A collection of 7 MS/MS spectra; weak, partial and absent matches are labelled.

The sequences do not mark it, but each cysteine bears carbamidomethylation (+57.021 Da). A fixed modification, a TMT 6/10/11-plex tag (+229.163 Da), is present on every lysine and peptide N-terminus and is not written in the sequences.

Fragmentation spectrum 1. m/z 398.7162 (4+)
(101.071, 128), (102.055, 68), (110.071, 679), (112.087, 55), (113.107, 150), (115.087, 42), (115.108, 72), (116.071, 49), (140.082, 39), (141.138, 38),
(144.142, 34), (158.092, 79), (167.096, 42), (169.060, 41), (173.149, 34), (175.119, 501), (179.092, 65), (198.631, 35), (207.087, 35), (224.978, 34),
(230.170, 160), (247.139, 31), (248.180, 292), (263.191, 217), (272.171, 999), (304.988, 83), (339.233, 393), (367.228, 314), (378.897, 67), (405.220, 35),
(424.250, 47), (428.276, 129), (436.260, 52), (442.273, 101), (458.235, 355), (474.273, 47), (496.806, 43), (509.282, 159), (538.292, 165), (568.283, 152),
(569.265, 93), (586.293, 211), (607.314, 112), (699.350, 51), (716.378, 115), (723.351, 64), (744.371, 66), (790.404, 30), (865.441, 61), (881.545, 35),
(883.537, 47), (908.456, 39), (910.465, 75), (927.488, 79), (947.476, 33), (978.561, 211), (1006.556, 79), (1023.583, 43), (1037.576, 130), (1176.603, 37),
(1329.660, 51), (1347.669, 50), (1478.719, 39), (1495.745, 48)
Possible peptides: unknown

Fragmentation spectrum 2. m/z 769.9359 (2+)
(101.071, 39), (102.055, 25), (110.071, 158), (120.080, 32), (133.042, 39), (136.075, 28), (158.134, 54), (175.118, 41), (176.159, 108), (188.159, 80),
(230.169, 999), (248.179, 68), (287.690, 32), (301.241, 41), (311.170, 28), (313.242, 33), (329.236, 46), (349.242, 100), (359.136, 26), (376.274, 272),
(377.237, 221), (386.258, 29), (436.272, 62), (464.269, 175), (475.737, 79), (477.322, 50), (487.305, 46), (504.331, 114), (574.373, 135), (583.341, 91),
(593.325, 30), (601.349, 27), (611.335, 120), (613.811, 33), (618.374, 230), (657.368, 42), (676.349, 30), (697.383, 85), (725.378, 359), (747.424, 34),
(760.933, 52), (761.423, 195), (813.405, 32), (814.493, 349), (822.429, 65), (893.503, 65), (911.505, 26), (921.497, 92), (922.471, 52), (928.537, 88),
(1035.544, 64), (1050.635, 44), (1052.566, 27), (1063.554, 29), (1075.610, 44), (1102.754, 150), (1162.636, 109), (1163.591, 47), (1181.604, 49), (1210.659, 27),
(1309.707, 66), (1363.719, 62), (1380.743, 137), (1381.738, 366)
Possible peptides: no reliable match

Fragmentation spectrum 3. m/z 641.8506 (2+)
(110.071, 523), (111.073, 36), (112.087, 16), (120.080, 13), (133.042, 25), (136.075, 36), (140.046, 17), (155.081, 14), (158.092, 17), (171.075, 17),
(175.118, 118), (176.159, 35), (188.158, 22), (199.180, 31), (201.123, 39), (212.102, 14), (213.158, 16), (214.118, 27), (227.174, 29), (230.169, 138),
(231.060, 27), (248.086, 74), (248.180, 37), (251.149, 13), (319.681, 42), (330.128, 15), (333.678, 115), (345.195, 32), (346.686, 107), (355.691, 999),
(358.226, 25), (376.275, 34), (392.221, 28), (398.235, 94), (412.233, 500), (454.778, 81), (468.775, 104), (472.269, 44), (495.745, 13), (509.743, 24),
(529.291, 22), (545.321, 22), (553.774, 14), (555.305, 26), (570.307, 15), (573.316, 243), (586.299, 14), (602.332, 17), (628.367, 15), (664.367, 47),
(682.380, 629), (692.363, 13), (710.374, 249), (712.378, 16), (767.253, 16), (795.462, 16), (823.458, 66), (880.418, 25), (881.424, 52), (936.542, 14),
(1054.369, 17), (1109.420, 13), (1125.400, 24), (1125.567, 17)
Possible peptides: no reliable match

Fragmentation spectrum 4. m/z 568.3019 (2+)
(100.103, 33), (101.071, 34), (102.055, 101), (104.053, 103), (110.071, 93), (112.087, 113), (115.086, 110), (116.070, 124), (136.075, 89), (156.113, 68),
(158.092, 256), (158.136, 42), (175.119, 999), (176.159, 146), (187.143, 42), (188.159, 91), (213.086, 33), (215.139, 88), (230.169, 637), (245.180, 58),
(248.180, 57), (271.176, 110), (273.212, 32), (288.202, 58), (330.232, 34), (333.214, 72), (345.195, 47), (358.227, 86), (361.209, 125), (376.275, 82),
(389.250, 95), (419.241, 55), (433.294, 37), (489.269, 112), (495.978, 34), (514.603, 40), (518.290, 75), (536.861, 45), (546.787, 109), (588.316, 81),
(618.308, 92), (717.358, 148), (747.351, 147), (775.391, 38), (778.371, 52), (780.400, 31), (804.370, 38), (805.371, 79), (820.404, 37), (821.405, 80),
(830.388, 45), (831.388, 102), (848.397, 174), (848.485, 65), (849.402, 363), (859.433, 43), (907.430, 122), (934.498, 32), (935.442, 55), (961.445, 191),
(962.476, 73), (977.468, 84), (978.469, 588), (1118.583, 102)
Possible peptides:
#1 MQEETLR | 85%
#2 other | 15%
Assigned peaks: y1+ = 175.119, y2+ = 288.202, y3+ = 389.250, y4+ = 518.290, y6+ = 775.391, b1+ = 361.209, b2+ = 489.269, b3+ = 618.308, b4+ = 747.351, b5+ = 848.397, y1-NH3+ = 158.092, y2-NH3+ = 271.176, b5-H2O+ = 830.388, a1+ = 333.214, a5+ = 820.404, imm(Q) = 101.071, imm(E) = 102.055, imm(M) = 104.053, imm(R-NH3) = 112.087, tag ion = 230.169

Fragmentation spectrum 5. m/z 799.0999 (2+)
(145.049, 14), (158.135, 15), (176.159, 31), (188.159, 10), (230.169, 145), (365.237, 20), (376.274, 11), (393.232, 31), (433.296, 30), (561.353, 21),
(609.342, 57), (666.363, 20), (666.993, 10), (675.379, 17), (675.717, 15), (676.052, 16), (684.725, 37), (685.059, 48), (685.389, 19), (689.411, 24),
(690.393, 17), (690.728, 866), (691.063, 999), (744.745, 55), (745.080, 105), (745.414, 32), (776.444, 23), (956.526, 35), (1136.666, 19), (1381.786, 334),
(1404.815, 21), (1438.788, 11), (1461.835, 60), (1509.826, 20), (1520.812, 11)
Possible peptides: no peptide assigned

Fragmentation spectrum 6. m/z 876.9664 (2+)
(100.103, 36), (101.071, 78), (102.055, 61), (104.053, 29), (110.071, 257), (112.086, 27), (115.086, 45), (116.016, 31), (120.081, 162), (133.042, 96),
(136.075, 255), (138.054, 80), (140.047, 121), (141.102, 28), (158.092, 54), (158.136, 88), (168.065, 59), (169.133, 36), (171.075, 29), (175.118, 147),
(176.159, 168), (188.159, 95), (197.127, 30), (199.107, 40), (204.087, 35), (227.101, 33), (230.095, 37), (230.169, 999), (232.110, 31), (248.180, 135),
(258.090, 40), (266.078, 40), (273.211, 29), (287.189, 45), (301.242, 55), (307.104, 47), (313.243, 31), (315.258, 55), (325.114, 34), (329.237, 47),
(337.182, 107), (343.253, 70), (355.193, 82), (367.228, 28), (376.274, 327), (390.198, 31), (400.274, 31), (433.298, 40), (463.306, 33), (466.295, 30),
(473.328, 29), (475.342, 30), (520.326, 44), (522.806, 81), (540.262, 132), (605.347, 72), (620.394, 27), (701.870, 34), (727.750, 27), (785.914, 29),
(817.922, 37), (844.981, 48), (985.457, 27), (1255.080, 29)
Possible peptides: unidentified

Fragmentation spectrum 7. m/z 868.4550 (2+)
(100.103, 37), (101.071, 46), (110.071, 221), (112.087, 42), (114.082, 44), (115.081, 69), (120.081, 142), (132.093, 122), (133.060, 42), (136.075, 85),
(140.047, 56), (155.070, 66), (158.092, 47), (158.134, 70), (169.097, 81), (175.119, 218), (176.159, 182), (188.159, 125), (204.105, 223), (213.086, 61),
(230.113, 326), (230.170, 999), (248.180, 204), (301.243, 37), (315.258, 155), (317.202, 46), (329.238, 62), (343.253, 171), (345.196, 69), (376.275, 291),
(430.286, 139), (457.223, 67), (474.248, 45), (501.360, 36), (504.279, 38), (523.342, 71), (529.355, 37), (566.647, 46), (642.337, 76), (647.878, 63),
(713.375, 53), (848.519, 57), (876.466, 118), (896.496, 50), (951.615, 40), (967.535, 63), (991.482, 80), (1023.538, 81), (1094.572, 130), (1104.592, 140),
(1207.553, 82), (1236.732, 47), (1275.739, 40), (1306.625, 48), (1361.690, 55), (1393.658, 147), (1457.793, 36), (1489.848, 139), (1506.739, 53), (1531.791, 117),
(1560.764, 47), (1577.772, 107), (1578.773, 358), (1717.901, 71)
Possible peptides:
#1 LSVSEMFAPAPAMR | 98%
Assigned peaks: y1+ = 175.119, y4+ = 474.248, y6+ = 642.337, y7+ = 713.375, y9+ = 991.482, y11+ = 1207.553, y12+ = 1306.625, y13+ = 1393.658, b1+ = 343.253, b2+ = 430.286, b3+ = 529.355, b6+ = 876.466, b7+ = 1023.538, b8+ = 1094.572, y1-NH3+ = 158.092, y4-NH3+ = 457.223, a1+ = 315.258, a3+ = 501.360, imm(R-NH3) = 112.087, imm(F) = 120.081, tag ion = 230.170

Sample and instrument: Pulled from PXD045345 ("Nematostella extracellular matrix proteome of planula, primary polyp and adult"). The material is from Nematostella vectensis. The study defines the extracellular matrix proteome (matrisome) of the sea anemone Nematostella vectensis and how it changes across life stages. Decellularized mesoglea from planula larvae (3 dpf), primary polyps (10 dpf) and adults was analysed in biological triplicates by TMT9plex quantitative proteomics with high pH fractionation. The protease here was trypsin. Mass spectrometer: Q Exactive.